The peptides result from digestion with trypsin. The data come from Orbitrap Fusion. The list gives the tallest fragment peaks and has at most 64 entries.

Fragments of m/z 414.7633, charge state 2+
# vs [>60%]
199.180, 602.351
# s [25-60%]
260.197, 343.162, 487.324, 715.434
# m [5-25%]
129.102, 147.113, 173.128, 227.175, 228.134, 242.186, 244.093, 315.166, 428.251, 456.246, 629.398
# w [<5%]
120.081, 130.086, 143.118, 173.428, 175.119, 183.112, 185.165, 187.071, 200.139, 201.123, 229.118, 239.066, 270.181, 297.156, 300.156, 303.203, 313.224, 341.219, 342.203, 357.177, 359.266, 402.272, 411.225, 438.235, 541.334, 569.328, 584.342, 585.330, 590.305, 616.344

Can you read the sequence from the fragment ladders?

The precursor at m/z 414.7633, charge 2+, has a neutral mass of 827.512 Da.

Reading the y ions from the C-terminus, with water plus a proton (19.018) as the start:
y1 147.113: +128.095 = K
y2 260.197: +113.084 = L/I
y3 359.266: +99.069 = V
y 487.324: +128.058 = a gap, perhaps Q, or A + G
y 602.351: +115.027 = D
y 715.434: +113.083 = L/I
Gap from the last y ion to MH+: 113.09 = L/I

b series, reading in from the N-terminus, initial value a proton (1.007):
b2 227.175: +226.168 = a mass that would fit L/I + L/I
b3 342.203: +115.028 = D
b 569.328: +227.125 = a gap, perhaps A + R, or L/I + N, or Q + V
End of the b ladder to MH+ - H2O: 241.18 = a gap, perhaps K + L/I

Sequence with mass gaps: LLD<128.058>VLK. Each L may be isoleucine.

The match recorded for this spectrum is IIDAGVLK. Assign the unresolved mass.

AG weighs 128.059, for the gap of 128.058.
Total: 827.512 Da calculated, 827.512 Da from the precursor.

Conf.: 99%
Explained peaks: 129.102 [y1-H2O], 130.086 [y1-NH3], 147.113 [y1], 187.071 [int. DA], 199.180 [a2], 201.123 [int. ID-CO], 227.175 [b2], 228.134 [int. AGV], 229.118 [int. ID], 242.186 [y2-H2O], 244.093 [int. DAG], 260.197 [y2], 270.181 [int. GVL], 300.156 [int. IDA], 341.219 [int. AGVL], 342.203 [b3], 343.162 [int. DAGV], 357.177 [int. IDAG], 359.266 [y3], 487.324 [y5], 541.334 [a6], 569.328 [b6], 584.342 [y6-H2O], 585.330 [y6-NH3], 602.351 [y6], 715.434 [y7]